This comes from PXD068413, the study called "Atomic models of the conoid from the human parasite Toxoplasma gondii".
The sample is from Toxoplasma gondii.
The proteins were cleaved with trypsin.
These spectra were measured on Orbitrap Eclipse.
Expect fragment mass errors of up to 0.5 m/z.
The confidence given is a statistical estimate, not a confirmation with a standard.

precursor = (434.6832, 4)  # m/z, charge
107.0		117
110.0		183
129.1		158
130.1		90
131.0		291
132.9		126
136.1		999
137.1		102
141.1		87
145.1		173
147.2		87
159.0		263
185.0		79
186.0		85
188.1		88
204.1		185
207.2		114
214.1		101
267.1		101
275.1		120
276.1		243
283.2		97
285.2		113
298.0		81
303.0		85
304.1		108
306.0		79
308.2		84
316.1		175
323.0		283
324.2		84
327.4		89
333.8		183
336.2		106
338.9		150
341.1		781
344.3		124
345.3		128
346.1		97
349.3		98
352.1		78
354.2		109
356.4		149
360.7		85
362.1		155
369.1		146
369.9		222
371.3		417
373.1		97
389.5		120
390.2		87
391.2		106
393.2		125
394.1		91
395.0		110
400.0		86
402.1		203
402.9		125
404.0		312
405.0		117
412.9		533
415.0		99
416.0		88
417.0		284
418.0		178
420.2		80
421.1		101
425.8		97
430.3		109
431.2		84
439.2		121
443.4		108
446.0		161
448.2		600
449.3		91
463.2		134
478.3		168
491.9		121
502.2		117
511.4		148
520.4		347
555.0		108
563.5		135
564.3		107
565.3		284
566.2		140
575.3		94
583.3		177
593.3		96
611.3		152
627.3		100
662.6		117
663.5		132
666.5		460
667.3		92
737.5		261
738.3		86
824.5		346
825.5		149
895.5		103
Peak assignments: y1 +K (147.2), y2 +G (204.1), y3 +H (341.1), y4 +H (478.3), y5 +S (565.3), y6 +T (666.5), y7 +A (737.5), y8 +S (824.5), y8²⁺ (412.9), y9 +A (895.5), y9²⁺ (448.2), y10²⁺ +S (491.9), y11²⁺ +G (520.4), b2 +C(cam)D (276.1), b3 +N (390.2), b5²⁺ +GY (306.0), y1-H2O (129.1), y8-H2O²⁺ (404.0), b3-NH3 (373.1), H immonium (110.0), Y immonium (136.1), y5 M+1 (566.2), y6 M+1 (667.3), y7 M+1 (738.3), y8 M+1 (825.5)
Rank 1: C(cam)DNGYSGSASATSHHGK
How sure: 0.99
Modified residues: carbamidomethylation on C1 | Molecular formula: C68H102N24O28S | Theoretical neutral mass: 1734.7016 Da | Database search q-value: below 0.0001 | Stretches of unproven order: C1-D2, G4-Y5